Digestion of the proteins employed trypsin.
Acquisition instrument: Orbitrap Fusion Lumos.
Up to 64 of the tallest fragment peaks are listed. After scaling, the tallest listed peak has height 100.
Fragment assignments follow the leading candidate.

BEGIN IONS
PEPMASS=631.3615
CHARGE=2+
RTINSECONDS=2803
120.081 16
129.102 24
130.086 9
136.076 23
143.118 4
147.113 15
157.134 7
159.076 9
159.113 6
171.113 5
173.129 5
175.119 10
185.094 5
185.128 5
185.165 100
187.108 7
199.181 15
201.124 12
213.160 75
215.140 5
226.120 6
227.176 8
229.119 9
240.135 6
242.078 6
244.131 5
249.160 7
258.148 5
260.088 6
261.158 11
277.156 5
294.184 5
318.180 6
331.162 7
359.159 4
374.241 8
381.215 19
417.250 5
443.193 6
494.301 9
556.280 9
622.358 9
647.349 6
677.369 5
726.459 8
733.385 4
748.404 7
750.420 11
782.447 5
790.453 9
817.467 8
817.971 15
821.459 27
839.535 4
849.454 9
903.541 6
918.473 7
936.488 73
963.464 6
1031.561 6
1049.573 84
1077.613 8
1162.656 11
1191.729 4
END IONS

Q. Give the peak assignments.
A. 147.11 (y1 +K), 261.16 (y3 +GG), 374.24 (y4 +I), 647.35 (y6 +SW), 748.40 (y7 +T), 849.45 (y8 +T), 936.49 (y9 +S), 1049.57 (y10 +L), 1162.66 (y11 +I), 213.16 (b2 +VI), 129.10 (y1-H2O), 130.09 (y1-NH3), 187.11 (y2-NH3), 244.13 (y3-NH3), 918.47 (y9-H2O), 1031.56 (y10-H2O), 185.17 (a2), 622.36 (p-H2O(2+)), 143.12 (int. IG-CO), 171.11 (int. IG), 173.13 (int. LS-CO), 199.18 (int. IL-CO), 201.12 (int. LS), 227.18 (int. IL)

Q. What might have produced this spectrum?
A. VILSTTSWIGGK 0.99

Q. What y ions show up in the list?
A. y1, y3, y4, y6, y7, y8, y9, y10 and y11.

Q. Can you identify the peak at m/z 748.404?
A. The signal at m/z 748.404 is annotated y7: the last 7 residues (TSWIGGK), charge 1+.